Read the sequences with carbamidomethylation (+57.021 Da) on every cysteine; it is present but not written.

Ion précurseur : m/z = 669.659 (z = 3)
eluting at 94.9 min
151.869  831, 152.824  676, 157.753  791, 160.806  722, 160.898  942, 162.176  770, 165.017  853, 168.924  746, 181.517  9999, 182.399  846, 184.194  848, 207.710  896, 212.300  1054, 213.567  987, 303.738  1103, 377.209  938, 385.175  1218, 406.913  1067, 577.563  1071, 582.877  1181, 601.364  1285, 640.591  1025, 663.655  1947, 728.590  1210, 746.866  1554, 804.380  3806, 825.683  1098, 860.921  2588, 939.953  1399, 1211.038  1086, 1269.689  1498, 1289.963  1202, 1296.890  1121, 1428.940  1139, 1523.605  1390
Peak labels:
- y14²⁺, 746.866
- y15²⁺, 804.380
- y16²⁺, 860.921
- y18²⁺, 939.953
- precursor-H2O³⁺, 663.655
Sequence: GAGTLDGAFEEAVMHFLGGK
Conf.: low

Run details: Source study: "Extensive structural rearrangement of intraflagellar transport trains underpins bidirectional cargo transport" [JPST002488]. The analysed material came from Chlamydomonas reinhardtii. Experimental condition: strain: CC-4422 (dhc1b-3, mt+); genotype: dhc1b-3 temperature-sensitive dynein-2 heavy chain mutant; material: cilia; treatment: 34 °C for 10 hours, in situ DSSO cross-linking; medium: Tris-acetate-phosphate (TAP); extract: DSSO cross-linked peptides, size exclusion chromatography fraction; fraction: SEC C4. enzyme=trypsin. Instrument of acquisition: Orbitrap Eclipse.